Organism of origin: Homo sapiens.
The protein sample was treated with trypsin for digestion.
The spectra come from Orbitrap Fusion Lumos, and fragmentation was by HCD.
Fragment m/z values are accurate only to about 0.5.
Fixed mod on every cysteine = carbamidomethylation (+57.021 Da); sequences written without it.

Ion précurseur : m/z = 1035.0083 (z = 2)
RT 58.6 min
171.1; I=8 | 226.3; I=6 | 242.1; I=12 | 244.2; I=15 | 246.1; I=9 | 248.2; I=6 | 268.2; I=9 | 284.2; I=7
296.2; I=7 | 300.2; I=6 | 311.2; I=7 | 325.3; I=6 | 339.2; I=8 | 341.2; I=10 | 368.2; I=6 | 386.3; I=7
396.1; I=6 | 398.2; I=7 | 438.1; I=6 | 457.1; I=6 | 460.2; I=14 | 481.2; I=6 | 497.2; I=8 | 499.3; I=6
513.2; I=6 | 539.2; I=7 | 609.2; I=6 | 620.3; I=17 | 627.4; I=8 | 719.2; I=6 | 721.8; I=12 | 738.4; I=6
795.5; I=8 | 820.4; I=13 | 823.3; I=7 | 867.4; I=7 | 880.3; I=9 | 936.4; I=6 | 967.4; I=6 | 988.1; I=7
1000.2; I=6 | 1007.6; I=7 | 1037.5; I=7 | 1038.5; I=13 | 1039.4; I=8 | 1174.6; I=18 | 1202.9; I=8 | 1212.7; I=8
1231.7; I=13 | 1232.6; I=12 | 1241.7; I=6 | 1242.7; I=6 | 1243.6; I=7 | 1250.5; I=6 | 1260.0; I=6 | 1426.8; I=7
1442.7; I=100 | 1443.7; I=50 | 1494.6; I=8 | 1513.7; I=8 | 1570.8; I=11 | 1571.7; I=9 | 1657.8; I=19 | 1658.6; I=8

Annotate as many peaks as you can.
m/z 246.1: y2
m/z 620.3: y6
m/z 1174.6: y11
m/z 1442.7: y14
m/z 721.8: y14++
m/z 1513.7: y15
m/z 1570.8: y16
m/z 1657.8: y17
m/z 171.1: b2
m/z 284.2: b3
m/z 499.3: b5
m/z 627.4: b7
m/z 481.2: b5-H2O
m/z 609.2: b7-H2O
m/z 867.4: a10
m/z 820.4: y8 or b9-H2O
m/z 1231.7: y12 or b13-H2O
m/z 1443.7: y14 isotope
m/z 1571.7: y16 isotope

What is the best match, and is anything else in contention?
{"AVLQSGAPNGPWATVGMGEAR": 0.90}